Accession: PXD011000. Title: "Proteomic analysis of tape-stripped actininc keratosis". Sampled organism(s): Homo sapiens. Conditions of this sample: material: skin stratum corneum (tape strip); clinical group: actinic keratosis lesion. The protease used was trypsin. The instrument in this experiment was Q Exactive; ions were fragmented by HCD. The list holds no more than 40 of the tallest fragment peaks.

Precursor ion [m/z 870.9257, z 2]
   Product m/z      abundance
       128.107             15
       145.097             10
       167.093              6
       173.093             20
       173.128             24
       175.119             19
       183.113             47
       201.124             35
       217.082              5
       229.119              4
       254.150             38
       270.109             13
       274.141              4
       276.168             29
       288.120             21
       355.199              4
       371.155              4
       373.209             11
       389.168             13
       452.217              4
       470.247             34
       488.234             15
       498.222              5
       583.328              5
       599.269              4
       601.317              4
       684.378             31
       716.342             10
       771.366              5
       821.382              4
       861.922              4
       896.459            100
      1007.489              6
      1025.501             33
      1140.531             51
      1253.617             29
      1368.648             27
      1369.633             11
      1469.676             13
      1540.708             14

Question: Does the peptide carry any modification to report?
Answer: Yes. To be listed: carbamidomethylation on H13.

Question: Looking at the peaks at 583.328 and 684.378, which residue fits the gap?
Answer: Gap 101.050: threonine (T), residue mass 101.048.

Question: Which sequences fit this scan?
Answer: VTATDLDEPDTLH[+57.0215]TR
How sure: 90%
Runners-up: n/a

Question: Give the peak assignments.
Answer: {"145.10": "internal TA-28", "173.09": "internal TA", "173.13": "a2", "175.12": "y1", "183.11": "b2-18", "201.12": "b2", "217.08": "internal TD", "229.12": "internal DL", "254.15": "b3-18", "270.11": "internal ATD-18", "274.14": "internal TAT", "276.17": "y2", "288.12": "internal ATD", "355.20": "b4-18", "373.21": "b4", "389.17": "internal TATD", "470.25": "y3", "488.23": "b5", "583.33": "y4", "601.32": "b6", "684.38": "y5", "716.34": "b7", "821.38": "y14(2+)", "861.92": "parent-18(2+)", "896.46": "y7", "1007.49": "y8-18", "1025.50": "y8", "1140.53": "y9", "1253.62": "y10", "1368.65": "y11", "1469.68": "y12", "1540.71": "y13"}

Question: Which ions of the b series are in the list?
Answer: b2, b4, b5, b6 and b7.

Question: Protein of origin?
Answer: Desmocollin-1 (DSC1, Q08554), residues 264 to 278.